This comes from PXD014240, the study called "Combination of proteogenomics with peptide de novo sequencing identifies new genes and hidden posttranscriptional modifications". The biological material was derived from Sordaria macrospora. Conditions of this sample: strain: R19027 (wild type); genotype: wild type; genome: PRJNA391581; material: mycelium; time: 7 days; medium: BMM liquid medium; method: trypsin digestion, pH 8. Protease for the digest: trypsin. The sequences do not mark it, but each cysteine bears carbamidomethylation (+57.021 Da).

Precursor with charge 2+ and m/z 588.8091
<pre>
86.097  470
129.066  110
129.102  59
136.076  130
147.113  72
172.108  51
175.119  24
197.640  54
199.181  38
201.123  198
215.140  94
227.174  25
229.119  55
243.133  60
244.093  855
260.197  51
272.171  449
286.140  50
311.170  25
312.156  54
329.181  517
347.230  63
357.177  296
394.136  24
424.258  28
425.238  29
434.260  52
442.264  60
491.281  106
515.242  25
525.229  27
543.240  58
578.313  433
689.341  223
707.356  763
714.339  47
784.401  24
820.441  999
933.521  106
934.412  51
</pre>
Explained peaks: 147.11 = y1; 260.20 = y2; 347.23 = y3; 434.26 = y4; 491.28 = y5; 578.31 = y6; 707.36 = y7; 820.44 = y8; 933.52 = y9; 129.07 = b2; 244.09 = b3; 357.18 = b4; 129.10 = y1-H2O; 689.34 = y7-H2O; 329.18 = a4; 199.18 = internal-II-CO; 201.12 = internal-SI; 215.14 = internal-IE-CO; 227.17 = internal-II; 229.12 = internal-DI; 243.13 = internal-IE; 286.14 = internal-GDI; 86.10 = imm(L/I)
Best match: AGDIIESGSSIK
Probability correct: 0.99
PTMs: none | Matched intensity: 83% | Bonds covered: 10 of 11 | Protein match: Bulb-type lectin domain-containing protein (SMACR_02332, A0A8S8ZYW3) | Measured neutral mass: 1175.604 Da